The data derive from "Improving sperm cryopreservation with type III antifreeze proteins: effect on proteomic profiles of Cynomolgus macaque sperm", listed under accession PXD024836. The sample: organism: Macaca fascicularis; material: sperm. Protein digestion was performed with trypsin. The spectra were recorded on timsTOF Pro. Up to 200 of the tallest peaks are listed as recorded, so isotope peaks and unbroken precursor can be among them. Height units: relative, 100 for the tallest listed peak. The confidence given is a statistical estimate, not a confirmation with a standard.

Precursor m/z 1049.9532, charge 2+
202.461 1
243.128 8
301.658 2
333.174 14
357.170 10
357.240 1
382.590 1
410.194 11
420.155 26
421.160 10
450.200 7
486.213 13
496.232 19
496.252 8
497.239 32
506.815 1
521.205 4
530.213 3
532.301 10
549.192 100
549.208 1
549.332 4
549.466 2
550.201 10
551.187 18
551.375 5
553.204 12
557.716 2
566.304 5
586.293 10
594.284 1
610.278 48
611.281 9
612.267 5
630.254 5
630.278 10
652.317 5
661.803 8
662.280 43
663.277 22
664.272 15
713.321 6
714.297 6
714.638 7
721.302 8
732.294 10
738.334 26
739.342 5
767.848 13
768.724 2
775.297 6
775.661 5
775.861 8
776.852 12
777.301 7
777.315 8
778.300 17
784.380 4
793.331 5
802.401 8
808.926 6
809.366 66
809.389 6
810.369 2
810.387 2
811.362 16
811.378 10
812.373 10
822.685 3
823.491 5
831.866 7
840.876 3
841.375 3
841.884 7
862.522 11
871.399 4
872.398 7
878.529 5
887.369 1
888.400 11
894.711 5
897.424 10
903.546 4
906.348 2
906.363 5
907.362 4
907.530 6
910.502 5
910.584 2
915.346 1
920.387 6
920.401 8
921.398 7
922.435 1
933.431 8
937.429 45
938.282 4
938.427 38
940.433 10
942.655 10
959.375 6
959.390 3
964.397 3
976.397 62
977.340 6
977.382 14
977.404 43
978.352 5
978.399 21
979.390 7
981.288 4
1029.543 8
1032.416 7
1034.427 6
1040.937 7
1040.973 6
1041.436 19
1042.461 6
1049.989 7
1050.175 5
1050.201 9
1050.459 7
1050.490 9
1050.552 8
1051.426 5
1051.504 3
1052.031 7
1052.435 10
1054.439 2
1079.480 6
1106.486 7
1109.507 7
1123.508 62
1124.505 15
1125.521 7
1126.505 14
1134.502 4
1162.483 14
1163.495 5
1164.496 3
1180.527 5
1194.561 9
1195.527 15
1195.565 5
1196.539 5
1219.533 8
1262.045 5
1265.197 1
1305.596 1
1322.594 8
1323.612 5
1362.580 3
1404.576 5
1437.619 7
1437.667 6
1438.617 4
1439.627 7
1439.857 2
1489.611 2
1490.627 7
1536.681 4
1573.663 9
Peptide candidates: {"C[Pyro-carbamidomethyl]YLELDQAWQAQNYGEK": "70%"}
Observed mass: 2097.892 Da
What each peak is: y3 +GEK = 333.174, y4 +Y = 496.232, y5 +N = 610.278, y6 +Q = 738.334, y7 +A = 809.366, y8 +Q = 937.429, y9 +W = 1123.508, y10 +A = 1194.561, y11 +Q = 1322.594, y11²⁺ = 661.803, y12 +D = 1437.619, y13²⁺ +L = 775.861, b3 +C[Pyro-carbamidomethyl]YL = 420.155, b4 +E = 549.192, b5 +L = 662.280, b6 +D = 777.315, b8 +QA = 976.397, b9 +W = 1162.483, b12 +QAQ = 1489.611, y6-NH3 = 721.302, y8-NH3 = 920.401, y9-NH3 = 1106.486, y11-NH3 = 1305.596, y14-NH3²⁺ = 831.866, y15-NH3²⁺ = 888.400, b8-NH3 = 959.375, a4 = 521.205, precursor-H2O²⁺ = 1040.937, precursor-NH3²⁺ = 1041.436, int. ELDQ = 486.213, b3 iso1 = 421.160, y5 iso1 = 611.281, y6 iso1 = 739.342, y7 iso1 = 810.369, y8-NH3 iso1 = 921.398, y8 iso1 = 938.427, b8 iso1 = 977.404, b8 iso2 = 978.399, y9 iso1 = 1124.505, b9 iso1 = 1163.495, b9 iso2 = 1164.496, y10 iso1 = 1195.565, y12 iso1 = 1438.617, y12 iso2 = 1439.627